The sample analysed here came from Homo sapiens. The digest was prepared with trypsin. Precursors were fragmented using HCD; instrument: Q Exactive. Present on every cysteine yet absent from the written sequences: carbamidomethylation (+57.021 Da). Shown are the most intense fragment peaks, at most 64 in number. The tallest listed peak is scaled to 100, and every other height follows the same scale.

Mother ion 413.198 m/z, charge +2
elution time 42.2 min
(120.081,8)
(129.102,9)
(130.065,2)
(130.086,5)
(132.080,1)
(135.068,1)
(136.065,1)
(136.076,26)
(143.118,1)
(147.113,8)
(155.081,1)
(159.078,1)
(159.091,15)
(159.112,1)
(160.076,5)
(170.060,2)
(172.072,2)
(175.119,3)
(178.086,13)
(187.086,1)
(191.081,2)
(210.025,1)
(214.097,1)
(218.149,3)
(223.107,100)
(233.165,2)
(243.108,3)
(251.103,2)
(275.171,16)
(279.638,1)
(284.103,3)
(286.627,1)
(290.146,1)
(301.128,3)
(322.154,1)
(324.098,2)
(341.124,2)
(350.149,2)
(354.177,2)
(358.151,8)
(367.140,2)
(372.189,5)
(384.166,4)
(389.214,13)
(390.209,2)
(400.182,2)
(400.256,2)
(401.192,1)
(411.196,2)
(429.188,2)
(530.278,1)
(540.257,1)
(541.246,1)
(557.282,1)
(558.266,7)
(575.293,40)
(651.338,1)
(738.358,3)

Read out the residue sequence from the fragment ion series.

The precursor at m/z 413.198 with charge 2+ has a neutral mass of 824.381 Da.

y ladder from the C-terminus, baseline water + proton = 19.018:
y1 147.113: +128.095 = K
y2 218.149: +71.036 = A
y3 275.171: +57.022 = G
y4 389.214: +114.043 = N
y5 575.293: +186.079 = W
y6 738.358: +163.065 = Y
The last y ion falls 87.03 short of MH+, which corresponds to S

Peptide matched to the spectrum: SYWNGAK, computed mass 824.382 Da.

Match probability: 99%
Assigned peaks: 129.10 [y1-H2O]; 130.09 [y1-NH3]; 136.08 [imm. Y]; 147.11 [y1]; 159.09 [imm. W]; 172.07 [internal NG]; 218.15 [y2]; 223.11 [a2]; 243.11 [internal NGA]; 251.10 [b2]; 275.17 [y3]; 279.64 [y5-NH3^2]; 301.13 [internal WN]; 322.15 [internal YW-CO]; 350.15 [internal YW]; 358.15 [internal WNG]; 372.19 [y4-NH3]; 389.21 [y4]; 429.19 [internal WNGA]; 558.27 [y5-NH3]; 575.29 [y5]; 738.36 [y6]